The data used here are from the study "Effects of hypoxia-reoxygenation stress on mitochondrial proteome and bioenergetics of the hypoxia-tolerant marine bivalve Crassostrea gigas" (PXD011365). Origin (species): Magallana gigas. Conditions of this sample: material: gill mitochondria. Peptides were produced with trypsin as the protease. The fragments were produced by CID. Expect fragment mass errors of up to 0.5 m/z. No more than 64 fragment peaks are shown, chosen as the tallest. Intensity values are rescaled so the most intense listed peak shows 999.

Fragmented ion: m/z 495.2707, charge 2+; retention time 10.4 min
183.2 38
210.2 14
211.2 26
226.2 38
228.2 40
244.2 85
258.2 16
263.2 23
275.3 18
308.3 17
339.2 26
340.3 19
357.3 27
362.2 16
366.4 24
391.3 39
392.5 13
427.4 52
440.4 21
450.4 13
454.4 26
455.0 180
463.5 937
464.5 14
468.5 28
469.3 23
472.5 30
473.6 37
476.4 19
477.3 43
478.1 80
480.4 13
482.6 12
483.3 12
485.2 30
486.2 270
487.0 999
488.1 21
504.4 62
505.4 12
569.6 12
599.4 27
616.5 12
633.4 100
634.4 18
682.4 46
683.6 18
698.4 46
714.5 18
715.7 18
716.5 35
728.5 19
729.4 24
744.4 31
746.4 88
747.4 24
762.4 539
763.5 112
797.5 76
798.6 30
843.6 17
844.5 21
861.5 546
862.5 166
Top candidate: KVEELM[Oxidation]PK
Match probability: 0.99
PTMs: oxidation on M6
Molecular formula: C43H76N10O14S
Error: +0.5 ppm
Bond coverage: 6 of 7
Neutral mass: 988.527 Da
Residues the ladder does not order: P7-K8
Annotated peaks: y7 861.5, y6 762.4, y7 iso1 862.5, y6 iso1 763.5, y5 633.4, b6 746.4, y2 244.2, y4 504.4, b2 228.2, y3 391.3, y2-H2O 226.2, y6-H2O 744.4, b3 357.3, b5 599.4, b2-NH3 211.2, b3-H2O 339.2, b6 iso1 747.4, b6-NH3 729.4, y7-NH3 844.5, y5 iso1 634.4, y4 iso1 505.4